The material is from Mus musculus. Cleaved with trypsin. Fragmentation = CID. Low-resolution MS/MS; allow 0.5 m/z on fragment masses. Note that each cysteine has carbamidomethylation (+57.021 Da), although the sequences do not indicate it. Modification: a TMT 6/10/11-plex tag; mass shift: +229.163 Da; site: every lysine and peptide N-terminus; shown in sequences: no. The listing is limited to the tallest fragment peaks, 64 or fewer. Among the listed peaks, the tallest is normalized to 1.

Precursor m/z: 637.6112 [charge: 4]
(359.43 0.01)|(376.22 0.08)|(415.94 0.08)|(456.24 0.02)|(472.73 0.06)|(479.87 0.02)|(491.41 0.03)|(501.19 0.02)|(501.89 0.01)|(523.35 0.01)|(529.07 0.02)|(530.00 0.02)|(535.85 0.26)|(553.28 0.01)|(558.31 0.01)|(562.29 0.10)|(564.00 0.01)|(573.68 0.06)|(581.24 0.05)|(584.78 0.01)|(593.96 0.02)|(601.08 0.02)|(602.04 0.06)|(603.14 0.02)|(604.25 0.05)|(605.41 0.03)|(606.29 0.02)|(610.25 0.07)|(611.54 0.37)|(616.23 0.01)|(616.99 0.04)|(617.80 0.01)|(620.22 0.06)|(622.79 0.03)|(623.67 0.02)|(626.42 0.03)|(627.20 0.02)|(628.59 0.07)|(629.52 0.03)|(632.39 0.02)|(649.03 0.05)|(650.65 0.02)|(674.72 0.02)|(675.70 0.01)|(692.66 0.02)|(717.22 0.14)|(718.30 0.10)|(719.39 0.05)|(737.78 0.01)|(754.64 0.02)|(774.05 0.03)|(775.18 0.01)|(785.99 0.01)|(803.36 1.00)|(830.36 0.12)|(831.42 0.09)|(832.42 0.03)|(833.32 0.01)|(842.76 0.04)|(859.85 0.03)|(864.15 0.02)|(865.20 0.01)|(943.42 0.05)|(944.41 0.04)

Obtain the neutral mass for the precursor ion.
2546.416 Da, the result of (m/z minus 1.00728) times 4.

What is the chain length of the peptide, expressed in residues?
20 residues.

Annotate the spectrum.
604.25: y(5), 803.36: y(14) 2+, 535.85: y(14) 3+, 456.24: b(2) +IL, 830.36: b(5) +FNL, 415.94: b(5) 2+, 943.42: b(6) +L, 774.05: b(12) 2+, 562.29: b(13) 3+ +H, 717.22: y(6) or b(4), 605.41: y(5) M+1

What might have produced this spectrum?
{"ILFNLLPAHVAQHFLMSNPR": 0.99}

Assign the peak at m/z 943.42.
Peak m/z 943.42 -> b(6): the first 6 residues (ILFNLL), charge 1+.

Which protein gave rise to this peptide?
Adenylate cyclase type 1 (Adcy1, O88444), residues 835 to 854.

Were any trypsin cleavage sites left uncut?
None.